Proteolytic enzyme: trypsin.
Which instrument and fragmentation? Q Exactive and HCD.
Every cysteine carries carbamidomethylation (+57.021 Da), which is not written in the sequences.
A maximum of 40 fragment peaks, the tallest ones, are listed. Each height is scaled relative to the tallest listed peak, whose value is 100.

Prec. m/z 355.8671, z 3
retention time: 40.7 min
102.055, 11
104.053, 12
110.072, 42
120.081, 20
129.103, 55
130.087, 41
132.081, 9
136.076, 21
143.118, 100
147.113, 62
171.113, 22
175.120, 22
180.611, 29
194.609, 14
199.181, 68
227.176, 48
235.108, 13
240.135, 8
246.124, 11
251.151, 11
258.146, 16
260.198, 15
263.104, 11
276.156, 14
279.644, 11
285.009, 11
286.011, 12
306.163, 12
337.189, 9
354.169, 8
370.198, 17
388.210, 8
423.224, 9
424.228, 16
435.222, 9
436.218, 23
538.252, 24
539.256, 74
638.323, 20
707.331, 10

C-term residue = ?
Residue: lysine (K).

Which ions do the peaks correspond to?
{"M immonium": 104.053, "H immonium": 110.072, "y1-H2O": 129.103, "y1-NH3": 130.087, "y1": 147.113, "b3++": 194.609, "b2": 251.151, "y2": 260.198, "b5-H2O++": 279.644, "b6++": 354.169, "b3-H2O": 370.198, "b3": 388.210, "b6": 707.331}

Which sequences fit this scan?
1. HLHSTMVIK (99%)